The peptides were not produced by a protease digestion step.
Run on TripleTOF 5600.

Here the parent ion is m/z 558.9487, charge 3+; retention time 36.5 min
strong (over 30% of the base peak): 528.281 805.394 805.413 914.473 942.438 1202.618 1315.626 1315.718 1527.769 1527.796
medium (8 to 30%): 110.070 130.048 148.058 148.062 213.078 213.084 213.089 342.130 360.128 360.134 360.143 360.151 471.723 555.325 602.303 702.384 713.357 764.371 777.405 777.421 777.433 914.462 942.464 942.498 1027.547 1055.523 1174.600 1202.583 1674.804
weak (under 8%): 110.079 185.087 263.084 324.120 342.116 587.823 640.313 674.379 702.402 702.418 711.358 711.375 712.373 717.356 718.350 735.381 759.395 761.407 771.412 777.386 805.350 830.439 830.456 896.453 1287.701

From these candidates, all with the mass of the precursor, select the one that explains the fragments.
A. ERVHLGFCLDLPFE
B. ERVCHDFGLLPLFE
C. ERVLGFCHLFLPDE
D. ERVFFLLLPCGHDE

C, i.e. ERVLGFCHLFLPDE.

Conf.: 99%
Assignments:
| m/z | ion |
|---|---|
| 110.07 | imm H |
| 130.05 | y1-H2O |
| 148.06 | y1 |
| 213.09 | PD internal |
| 263.08 | y2 |
| 342.13 | y3-H2O |
| 360.14 | y3 |
| 471.72 | b8(2+) |
| 528.28 | b9(2+) |
| 555.33 | b5 |
| 602.30 | y5-H2O |
| 702.40 | b6 |
| 764.37 | b13(2+) |
| 777.41 | a7 |
| 805.39 | b7 |
| 914.47 | a8 |
| 942.46 | b8 |
| 1027.55 | a9 |
| 1055.52 | b9 |
| 1202.62 | b10 |
| 1287.70 | a11 |
| 1315.72 | b11 |
| 1527.77 | b13 |